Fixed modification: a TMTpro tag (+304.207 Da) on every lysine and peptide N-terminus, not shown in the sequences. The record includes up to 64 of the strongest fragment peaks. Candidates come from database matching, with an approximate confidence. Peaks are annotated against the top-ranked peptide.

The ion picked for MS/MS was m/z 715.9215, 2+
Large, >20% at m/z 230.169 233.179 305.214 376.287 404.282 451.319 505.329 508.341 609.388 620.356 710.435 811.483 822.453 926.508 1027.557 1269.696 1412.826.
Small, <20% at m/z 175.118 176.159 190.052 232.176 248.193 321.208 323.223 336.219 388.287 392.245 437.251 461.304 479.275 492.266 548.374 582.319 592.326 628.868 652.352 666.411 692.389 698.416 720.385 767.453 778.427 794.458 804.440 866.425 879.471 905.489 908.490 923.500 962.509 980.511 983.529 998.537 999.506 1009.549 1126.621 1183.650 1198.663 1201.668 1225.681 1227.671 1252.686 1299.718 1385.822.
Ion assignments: intact tag at 305.214; a1 at 376.287; b1 at 404.282; y1 at 451.319; b2 at 505.329; y2 at 508.341; y3 at 609.388; b3 at 620.356; y4 at 710.435; y5-NH3 at 794.458; b5-H2O at 804.440; y5 at 811.483; b5 at 822.453; b6-H2O at 905.489; y6-H2O at 908.490; b6 at 923.500; y6 at 926.508; b7-H2O at 962.509; b7 at 980.511; y7-H2O at 1009.549; y7 at 1027.557
Matches:
  VTDTTTGK	0.99
Mods: only the fixed ones | Calculated mass: 1429.8274 Da | Mass error: +0.8 ppm | Cleavages seen: 7 of 7 | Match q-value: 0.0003

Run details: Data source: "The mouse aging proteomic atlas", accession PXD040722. Species sampled: Mus musculus. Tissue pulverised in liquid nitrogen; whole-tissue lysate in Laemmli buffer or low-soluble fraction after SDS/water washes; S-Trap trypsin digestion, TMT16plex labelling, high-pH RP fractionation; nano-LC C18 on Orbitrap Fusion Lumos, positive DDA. Conditions of this sample: strain: C57BL/6J; genotype: wild type; mixed in run: ages 6, 15, 24 and 30 months. Proteins were subjected to digestion with trypsin. Run on Orbitrap Fusion Lumos.